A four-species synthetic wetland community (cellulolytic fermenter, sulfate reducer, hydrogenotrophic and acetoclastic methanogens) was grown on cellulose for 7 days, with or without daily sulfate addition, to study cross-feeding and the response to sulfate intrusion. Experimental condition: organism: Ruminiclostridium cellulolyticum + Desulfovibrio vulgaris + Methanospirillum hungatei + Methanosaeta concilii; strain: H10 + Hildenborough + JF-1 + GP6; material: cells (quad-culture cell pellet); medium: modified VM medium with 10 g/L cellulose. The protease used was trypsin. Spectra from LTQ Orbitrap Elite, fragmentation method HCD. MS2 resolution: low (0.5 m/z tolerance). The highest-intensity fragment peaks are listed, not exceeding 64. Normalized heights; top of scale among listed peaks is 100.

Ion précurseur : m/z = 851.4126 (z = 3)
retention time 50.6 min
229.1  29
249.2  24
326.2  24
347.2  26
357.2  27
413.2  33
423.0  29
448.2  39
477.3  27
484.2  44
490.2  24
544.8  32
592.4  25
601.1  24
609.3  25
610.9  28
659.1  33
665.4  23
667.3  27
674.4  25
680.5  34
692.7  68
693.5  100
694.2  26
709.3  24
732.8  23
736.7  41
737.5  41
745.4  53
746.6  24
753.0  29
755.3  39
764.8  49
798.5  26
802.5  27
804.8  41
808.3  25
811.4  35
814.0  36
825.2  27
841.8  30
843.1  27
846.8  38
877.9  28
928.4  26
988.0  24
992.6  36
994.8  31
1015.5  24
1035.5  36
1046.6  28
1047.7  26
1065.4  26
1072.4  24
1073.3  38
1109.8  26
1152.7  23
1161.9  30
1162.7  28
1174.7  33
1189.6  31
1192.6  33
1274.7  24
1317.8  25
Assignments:
y3 +DGR	347.2
y4 +T	448.2
y6 +LI	674.4
y7 +A	745.4
y8++ +V	423.0
y10 +SD	1046.6
y12 +LD	1274.7
b4	477.3
b24++	1189.6
b9-H2O	928.4
a2	249.2
y7 13C	746.6
Candidate: EM[Oxidation]LSPTSAIAGM[Oxidation]GLDSDVALITDGR 90%
PTMs: oxidation on M2 and oxidation on M12
Calculated monoisotopic mass: 2551.2146 Da
Error: +0.5 ppm
Share of listed intensity explained: 17%
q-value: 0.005
Protein's organism: Ruminiclostridium cellulolyticum
Precursor neutral mass: 2551.216 Da